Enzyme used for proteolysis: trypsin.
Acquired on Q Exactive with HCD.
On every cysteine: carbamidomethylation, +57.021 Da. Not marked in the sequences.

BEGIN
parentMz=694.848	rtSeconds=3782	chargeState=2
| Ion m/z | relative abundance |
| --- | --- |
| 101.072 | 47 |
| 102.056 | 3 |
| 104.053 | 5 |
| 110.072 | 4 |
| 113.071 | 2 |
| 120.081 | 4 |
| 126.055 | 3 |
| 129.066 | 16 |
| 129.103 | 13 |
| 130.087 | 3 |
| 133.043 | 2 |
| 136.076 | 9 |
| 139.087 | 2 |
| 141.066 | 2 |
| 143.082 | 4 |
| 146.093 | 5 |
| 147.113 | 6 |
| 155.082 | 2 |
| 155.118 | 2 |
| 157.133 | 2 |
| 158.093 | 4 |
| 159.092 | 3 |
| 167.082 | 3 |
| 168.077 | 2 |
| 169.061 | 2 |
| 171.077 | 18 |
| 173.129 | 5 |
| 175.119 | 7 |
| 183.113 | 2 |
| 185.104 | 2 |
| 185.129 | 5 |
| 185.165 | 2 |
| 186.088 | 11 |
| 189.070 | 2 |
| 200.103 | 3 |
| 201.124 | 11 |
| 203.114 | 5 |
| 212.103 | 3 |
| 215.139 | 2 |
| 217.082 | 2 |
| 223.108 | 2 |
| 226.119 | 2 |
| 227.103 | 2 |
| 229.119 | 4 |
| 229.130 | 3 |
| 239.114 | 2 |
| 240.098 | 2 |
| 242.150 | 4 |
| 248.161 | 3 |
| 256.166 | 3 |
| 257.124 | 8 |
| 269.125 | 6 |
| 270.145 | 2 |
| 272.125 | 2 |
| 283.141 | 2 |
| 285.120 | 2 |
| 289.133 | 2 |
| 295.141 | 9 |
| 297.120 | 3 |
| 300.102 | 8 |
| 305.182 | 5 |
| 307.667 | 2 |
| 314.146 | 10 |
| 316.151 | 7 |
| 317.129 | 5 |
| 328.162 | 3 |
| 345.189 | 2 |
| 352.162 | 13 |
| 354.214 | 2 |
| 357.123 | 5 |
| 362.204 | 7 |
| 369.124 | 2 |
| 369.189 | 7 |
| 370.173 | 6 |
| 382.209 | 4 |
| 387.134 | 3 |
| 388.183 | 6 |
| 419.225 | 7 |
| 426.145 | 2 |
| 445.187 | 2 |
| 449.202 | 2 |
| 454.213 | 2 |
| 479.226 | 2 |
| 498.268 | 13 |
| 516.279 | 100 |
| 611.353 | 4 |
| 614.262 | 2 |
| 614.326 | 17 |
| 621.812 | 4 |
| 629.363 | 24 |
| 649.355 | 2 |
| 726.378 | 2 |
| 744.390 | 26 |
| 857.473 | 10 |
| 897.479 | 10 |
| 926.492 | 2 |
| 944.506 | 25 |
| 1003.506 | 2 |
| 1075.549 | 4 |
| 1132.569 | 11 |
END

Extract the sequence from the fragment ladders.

The precursor sits at m/z 694.848 with charge 2+, so the neutral mass is 1387.681 Da.

y series, reading in from the C-terminus, initial value water plus a proton (19.018):
y1 147.113: +128.095 = K
y2 248.161: +101.048 = T
y3 305.182: +57.021 = G
y4 362.204: +57.022 = G
y5 419.225: +57.021 = G
y6 516.279: +97.054 = P
y7 629.363: +113.084 = L/I
y8 744.390: +115.027 = D
y9 857.473: +113.083 = L/I
y10 944.506: +87.033 = S
y11 1075.549: +131.043 = M
y12 1132.569: +57.020 = G
From the last y ion to the whole peptide (MH+): 256.12 = tentatively Q + Q

b series, N-terminal residue first, counted from a proton (1.007):
b ion 129.066: +128.059 = a gap that fits Q, or A + G (order open)
b ion 257.124: +128.058 = Q
b ion 314.146: +57.022 = G
b ion 445.187: +131.041 = M

Together the steps give <128.059>QGMSLDLPGGGTK, with each open stretch written as its mass. L = Leu or Ile.

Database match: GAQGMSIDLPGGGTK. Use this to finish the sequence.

Gap 128.059 -> GA (128.059)
Calculated mass 1387.677 Da; observed 1387.681 Da.

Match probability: 0.99
What each peak is: 101.072 (a2); 104.053 (imm. M); 129.066 (b2); 129.103 (y1-H2O); 130.087 (y1-NH3); 147.113 (y1); 155.082 (internal-PG); 158.093 (internal-QG-CO); 173.129 (internal-SI-CO); 183.113 (internal-SI-H2O); 186.088 (internal-QG); 189.070 (internal-GM); 200.103 (internal-AQ); 201.124 (internal-SI); 212.103 (internal-PGG); 229.119 (internal-ID); 229.130 (a3); 239.114 (b3-H2O); 240.098 (b3-NH3); 248.161 (y2); 257.124 (b3); 269.125 (internal-PGGG); 297.120 (b4-NH3); 305.182 (y3); 314.146 (b4); 316.151 (internal-SID); 317.129 (internal-QGM); 362.204 (y4); 370.173 (internal-PGGGT); 419.225 (y5); 445.187 (b5); 498.268 (y6-H2O); 516.279 (y6); 611.353 (y7-H2O); 621.812 (y13-H2O++); 629.363 (y7); 726.378 (y8-H2O); 744.390 (y8); 857.473 (y9); 926.492 (y10-H2O); 944.506 (y10); 1075.549 (y11); 1132.569 (y12)